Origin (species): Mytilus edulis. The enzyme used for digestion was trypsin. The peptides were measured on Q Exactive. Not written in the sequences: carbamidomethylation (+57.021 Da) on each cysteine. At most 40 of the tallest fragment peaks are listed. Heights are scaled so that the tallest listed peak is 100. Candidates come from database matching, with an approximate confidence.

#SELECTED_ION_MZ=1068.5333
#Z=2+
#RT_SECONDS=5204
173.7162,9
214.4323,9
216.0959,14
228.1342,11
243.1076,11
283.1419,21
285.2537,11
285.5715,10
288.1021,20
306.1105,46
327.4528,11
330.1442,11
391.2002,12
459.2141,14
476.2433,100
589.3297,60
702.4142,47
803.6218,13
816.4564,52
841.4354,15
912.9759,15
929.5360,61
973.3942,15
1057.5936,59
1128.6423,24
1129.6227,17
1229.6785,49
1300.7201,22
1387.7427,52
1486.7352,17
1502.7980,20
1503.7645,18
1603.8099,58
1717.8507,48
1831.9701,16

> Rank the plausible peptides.
ASM[Oxidation]LNTDSATAQLNLINQSK
ID confidence: 99%

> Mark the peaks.
476.2433 -> y4, 589.3297 -> y5 +I, 702.4142 -> y6 +L, 816.4564 -> y7 +N, 929.5360 -> y8 +L, 1057.5936 -> y9 +Q, 1128.6423 -> y10 +A, 1229.6785 -> y11 +T, 1300.7201 -> y12 +A, 1387.7427 -> y13 +S, 1502.7980 -> y14 +D, 1603.8099 -> y15 +T, 1717.8507 -> y16 +N, 306.1105 -> b3 +ASM[Oxidation], 459.2141 -> y4-NH3, 288.1021 -> b3-H2O, 216.0959 -> internal NT, 228.1342 -> internal LN, 243.1076 -> internal NQ

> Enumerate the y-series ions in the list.
y4, y5, y6, y7, y8, y9, y10, y11, y12, y13, y14, y15 and y16.

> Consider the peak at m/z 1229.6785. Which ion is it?
m/z 1229.6785 is labelled y11, which refers to the last 11 residues (TAQLNLINQSK), charge 1+.